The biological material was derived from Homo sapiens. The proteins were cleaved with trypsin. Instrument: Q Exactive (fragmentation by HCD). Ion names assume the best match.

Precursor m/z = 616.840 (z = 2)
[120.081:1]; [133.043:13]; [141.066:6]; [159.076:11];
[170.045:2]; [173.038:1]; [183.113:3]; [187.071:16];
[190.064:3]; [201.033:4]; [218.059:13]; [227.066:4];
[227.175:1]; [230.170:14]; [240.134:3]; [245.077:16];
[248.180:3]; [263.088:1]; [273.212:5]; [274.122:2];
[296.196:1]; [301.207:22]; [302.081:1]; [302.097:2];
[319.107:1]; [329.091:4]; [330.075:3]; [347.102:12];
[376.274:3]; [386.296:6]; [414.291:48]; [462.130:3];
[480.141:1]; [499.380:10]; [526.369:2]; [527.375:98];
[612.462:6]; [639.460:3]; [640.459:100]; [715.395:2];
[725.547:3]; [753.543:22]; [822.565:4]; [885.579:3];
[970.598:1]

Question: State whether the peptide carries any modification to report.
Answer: Yes. Modification entry: a TMT 6/10/11-plex tag on the N-terminus and carbamidomethylation on C6.

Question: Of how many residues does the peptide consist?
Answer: Peptide length = 9 residues.

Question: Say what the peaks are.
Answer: y2 +ED (263.088), y4 +C[Carbamidomethyl]G (480.141), b1 +[TMT6plex]-A (301.207), b2 +L (414.291), b3 +L (527.375), b4 +L (640.459), b5 +L (753.543), b7 +C[Carbamidomethyl]G (970.598), y2-18 (245.077), y3-18 (302.097), y4-18 (462.130), a1 (273.212), a2 (386.296), a3 (499.380), a4 (612.462), a5 (725.547), GE-28 internal (159.076), GE internal (187.071), C[Carbamidomethyl]G-28 internal (190.064), C[Carbamidomethyl]G internal (218.059), LL internal (227.175), LC[Carbamidomethyl] internal (274.122), C[Carbamidomethyl]GE-18 internal (329.091), C[Carbamidomethyl]GE internal (347.102), imm. C(cam) (133.043), whole tag (230.170)

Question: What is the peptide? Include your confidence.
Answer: [TMT6plex]-ALLLLC[Carbamidomethyl]GED [firm]

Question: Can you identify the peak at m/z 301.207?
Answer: At m/z 301.207 the ion is b1, which denotes the first residue (A), charge 1+.

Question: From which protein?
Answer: Annexin A5 (ANXA5, P08758), residues 311 to 319.